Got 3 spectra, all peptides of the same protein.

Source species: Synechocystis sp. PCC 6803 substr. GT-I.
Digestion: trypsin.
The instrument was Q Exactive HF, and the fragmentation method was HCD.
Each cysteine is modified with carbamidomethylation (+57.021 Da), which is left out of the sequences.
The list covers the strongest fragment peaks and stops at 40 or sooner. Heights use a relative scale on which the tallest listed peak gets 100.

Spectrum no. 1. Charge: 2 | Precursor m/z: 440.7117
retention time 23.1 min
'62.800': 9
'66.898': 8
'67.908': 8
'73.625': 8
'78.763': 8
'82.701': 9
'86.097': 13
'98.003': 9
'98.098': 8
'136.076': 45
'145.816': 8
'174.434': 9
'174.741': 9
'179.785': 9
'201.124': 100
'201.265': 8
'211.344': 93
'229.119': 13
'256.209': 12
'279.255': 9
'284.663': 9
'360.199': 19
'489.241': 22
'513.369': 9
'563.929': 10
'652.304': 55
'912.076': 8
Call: DLYEGQR [highly likely, 90%]
Assigned peaks:
  360.20 y(3)
  489.24 y(4)
  652.30 y(5)
  229.12 b(2)
  201.12 a(2)
  86.10 imm. L/I
  136.08 imm. Y

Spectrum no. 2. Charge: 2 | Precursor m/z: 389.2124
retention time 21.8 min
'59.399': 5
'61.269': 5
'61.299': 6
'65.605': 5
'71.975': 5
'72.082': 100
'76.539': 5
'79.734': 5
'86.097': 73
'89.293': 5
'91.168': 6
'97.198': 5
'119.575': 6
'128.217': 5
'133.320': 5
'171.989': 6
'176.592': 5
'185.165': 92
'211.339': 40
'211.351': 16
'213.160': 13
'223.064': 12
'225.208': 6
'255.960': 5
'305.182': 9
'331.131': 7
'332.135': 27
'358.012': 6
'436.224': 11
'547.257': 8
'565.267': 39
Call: VIEMGTK [highly likely, 85%]
Assigned peaks:
  305.18 y(3)
  436.22 y(4)
  565.27 y(5)
  213.16 b(2)
  547.26 y(5)-H2O
  185.17 a(2)
  72.08 imm. V
  86.10 imm. L/I

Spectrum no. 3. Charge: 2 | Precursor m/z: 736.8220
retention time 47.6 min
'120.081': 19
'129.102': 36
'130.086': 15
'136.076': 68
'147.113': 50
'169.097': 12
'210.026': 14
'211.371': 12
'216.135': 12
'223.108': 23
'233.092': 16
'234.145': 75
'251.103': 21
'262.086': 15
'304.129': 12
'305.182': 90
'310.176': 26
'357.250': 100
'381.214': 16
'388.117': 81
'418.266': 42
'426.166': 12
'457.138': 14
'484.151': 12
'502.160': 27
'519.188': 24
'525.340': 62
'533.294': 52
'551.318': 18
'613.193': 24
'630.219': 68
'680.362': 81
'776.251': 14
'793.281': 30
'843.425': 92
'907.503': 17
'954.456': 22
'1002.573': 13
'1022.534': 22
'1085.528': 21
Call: (-17.03)-QEM(+15.99)NQYFDIASK [almost certain, 99%]
Assigned peaks:
  147.11 y(1)
  234.15 y(2)
  305.18 y(3)
  418.27 y(4)
  533.29 y(5)
  680.36 y(6)
  843.43 y(7)
  1085.53 y(9)
  388.12 b(3)
  502.16 b(4)
  630.22 b(5)
  793.28 b(6)
  129.10 y(1)-H2O
  130.09 y(1)-NH3
  216.14 y(2)-H2O
  954.46 y(8)-NH3
  484.15 b(4)-H2O
  613.19 b(5)-NH3
  776.25 b(6)-NH3
  262.09 int(M(+15.99)N)
  426.17 int(YFD)
  519.19 int(EM(+15.99)NQ)
  120.08 imm. F
  136.08 imm. Y

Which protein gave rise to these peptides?
Phycobiliprotein ApcE (apcE, Q55544).

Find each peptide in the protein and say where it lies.
DLYEGQR (554-560), QEMNQYFDIASK (618-629), VIEMGTK (800-806).

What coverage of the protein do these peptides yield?
26/896 residues (3%).